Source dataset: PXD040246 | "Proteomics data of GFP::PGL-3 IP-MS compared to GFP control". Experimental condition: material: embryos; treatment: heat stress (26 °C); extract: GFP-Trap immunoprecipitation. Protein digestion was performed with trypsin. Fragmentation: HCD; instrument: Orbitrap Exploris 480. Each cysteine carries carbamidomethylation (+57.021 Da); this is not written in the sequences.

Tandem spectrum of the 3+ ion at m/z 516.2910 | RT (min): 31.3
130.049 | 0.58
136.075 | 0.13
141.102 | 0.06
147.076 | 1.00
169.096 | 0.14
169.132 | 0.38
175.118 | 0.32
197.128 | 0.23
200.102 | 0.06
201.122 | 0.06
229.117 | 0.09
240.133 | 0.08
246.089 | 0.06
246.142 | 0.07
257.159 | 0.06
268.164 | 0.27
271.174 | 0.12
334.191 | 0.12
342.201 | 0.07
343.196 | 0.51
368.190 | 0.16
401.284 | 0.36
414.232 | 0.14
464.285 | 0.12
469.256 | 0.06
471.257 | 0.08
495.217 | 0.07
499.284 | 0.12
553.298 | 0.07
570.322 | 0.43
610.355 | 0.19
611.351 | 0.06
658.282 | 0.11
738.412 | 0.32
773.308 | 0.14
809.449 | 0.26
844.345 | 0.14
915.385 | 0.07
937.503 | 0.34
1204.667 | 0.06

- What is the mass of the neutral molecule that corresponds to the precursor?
  1545.851 Da, calculated as (m/z − 1.00728) × 3.

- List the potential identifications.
  - KDVQVPAAQPVAPVQ - 99%

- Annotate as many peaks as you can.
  [(130.049, "y1-NH3"), (141.102, "internal-PA-CO"), (147.076, "y1"), (169.096, "internal-PA"), (169.132, "internal-VP-CO"), (197.128, "internal-VP"), (200.102, "internal-AQ"), (229.117, "y2-NH3"), (240.133, "internal-PAA"), (246.142, "y2"), (268.164, "internal-VPA"), (334.191, "b6(2+)"), (343.196, "b3"), (368.190, "internal-PAAQ"), (414.232, "y4"), (464.285, "internal-PVAPV"), (469.256, "b9(2+)"), (471.257, "b4"), (553.298, "b5-NH3"), (570.322, "b5"), (610.355, "y6"), (738.412, "b7"), (809.449, "b8"), (937.503, "b9"), (1204.667, "b12")]

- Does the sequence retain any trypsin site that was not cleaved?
  Total missed: 1 (after K1).

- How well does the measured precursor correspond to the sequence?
  By calculation the m/z is 516.2911, which means an error of -0.2 ppm.

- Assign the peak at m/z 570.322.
  m/z 570.322 is assigned as b5, that is, the first 5 residues (KDVQV), charge 1+.

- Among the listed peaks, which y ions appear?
  y1, y2, y4 and y6.